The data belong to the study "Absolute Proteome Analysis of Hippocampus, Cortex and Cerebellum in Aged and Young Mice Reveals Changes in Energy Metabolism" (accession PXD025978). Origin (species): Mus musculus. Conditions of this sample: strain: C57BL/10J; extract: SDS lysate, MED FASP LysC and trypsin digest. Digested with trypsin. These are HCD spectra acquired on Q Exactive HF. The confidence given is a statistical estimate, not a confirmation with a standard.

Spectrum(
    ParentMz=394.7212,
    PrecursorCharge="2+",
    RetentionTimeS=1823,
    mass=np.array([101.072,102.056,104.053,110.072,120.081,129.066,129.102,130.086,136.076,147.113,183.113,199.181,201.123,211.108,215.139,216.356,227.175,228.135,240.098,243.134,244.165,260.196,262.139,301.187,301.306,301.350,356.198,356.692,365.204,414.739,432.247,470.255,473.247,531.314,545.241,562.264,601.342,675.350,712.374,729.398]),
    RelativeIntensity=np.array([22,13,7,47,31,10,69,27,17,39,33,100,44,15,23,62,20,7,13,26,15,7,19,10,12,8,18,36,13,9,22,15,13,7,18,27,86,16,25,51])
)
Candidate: LLQCSPK
Conf.: good, 95%
Molecular formula: C34H61N9O10S
Monoisotopic mass: 787.4262 Da
Precursor mass error: +2.1 ppm
Share of listed intensity explained: 33%
Bonds covered: 4 of 6
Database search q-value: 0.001
Taxon: Mus musculus
Neutral mass: 787.428 Da
Stretches of unproven order: Q3-S5
Assigned peaks:
199.18	a2+
129.10	y1-H2O+
147.11	y1+
562.26	y5+
130.09	y1-NH3+
101.07	imm(Q)
227.18	b2+
545.24	y5-NH3+
675.35	y6+
244.17	y2+